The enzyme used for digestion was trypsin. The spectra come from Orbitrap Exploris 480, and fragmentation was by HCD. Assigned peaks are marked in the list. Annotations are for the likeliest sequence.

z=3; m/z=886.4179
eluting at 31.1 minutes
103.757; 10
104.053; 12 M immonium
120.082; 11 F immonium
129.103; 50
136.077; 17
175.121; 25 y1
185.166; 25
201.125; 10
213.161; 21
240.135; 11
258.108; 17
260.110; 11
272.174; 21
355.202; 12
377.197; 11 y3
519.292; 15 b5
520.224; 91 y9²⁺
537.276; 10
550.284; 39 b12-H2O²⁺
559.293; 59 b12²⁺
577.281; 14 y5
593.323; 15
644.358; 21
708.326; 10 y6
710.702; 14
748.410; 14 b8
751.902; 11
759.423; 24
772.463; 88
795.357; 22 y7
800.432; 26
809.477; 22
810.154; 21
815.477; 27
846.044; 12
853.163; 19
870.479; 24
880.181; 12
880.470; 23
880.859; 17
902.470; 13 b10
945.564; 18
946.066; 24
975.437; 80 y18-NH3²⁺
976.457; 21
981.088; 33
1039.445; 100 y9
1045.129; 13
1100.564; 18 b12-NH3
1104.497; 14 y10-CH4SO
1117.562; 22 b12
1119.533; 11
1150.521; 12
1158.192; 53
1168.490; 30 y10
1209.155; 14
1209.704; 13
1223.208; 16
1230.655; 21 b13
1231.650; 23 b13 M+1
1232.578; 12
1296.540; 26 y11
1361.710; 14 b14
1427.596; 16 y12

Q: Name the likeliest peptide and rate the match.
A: KAFTATAGPGNTLMQEPM[Oxidation]SMAEAMR
Est. probability: 99%
Runners-up: none found